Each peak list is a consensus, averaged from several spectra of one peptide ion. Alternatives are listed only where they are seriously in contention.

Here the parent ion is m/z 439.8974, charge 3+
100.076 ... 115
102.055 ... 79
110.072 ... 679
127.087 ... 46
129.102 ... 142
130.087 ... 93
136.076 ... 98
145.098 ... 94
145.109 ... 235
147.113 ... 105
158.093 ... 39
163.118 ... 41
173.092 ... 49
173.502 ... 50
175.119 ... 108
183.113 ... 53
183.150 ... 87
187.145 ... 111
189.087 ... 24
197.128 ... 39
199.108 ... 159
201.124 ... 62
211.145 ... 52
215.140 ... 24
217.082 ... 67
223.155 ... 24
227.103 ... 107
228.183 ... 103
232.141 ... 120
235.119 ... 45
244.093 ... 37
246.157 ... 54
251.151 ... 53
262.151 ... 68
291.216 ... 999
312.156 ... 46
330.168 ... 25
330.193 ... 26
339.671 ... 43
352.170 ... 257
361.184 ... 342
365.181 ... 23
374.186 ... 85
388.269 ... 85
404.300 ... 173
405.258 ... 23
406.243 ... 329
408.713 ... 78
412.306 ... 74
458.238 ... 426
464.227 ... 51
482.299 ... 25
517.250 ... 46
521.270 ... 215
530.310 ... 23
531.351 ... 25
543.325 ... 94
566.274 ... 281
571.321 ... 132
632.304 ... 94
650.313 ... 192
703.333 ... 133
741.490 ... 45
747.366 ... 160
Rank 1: (+144.10)-SEPIPEDDK(+144.10), very strong
PTMs: an iTRAQ 4-plex tag on the N-terminus and an iTRAQ 4-plex tag on K9
Elemental formula: C51[13C]6H92N12[15N]2O21
Theoretical neutral mass: 1316.6703 Da
Intensity explained: 45%
Bond coverage: 8 of 8
Interpreted peaks:
102.055 imm E
145.109 intact tag
232.141 b1
291.216 y1
361.184 b2
365.181 y5-18^2
374.186 y5^2
406.243 y2
458.238 b3
521.270 y3
543.325 a4
571.321 b4
632.304 y4-18
650.313 y4
747.366 y5

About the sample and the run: Organism of origin: Plasmodium falciparum. Fragmentation was done with HCD.